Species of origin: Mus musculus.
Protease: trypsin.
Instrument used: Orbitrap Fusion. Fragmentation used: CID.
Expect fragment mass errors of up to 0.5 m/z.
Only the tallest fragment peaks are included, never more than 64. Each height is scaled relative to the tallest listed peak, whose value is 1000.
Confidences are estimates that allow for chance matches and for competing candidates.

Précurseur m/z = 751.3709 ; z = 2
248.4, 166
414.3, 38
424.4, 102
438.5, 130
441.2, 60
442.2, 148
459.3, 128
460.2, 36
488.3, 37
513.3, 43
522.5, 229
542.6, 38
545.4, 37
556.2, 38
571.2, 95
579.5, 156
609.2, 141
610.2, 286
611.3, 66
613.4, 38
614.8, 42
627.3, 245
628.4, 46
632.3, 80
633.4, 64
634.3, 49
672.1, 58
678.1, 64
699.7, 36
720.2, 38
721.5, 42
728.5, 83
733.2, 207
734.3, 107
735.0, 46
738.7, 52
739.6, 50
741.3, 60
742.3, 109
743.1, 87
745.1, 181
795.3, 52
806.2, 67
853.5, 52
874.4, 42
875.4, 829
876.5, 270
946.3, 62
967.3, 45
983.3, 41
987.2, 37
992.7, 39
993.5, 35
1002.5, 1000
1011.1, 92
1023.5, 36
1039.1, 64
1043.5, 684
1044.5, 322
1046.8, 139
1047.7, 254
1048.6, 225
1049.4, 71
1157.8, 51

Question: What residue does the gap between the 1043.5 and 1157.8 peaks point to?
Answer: Subtraction gives 114.3, which matches the residue mass of asparagine (N) (114.0).

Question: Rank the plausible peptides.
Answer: GTDANPAPGSK(tmt)EE (99%)

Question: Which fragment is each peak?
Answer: 721.5 -> y4, 875.4 -> y6, 438.5 -> y6++, 1043.5 -> y8, 522.5 -> y8++, 1157.8 -> y9, 579.5 -> y9++, 614.8 -> y10++, 459.3 -> b5, 556.2 -> b6, 627.3 -> b7, 441.2 -> b5-H2O, 442.2 -> b5-NH3, 609.2 -> b7-H2O, 610.2 -> b7-NH3, 742.3 -> precursor-H2O++, 460.2 -> b5 iso1, 611.3 -> b7-NH3 iso1, 628.4 -> b7 iso1, 876.5 -> y6 iso1, 1044.5 -> y8 iso1

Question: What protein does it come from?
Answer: Extracellular matrix protein 1 (Ecm1, Q61508), residues 547 to 559 (shared; other genes: 2).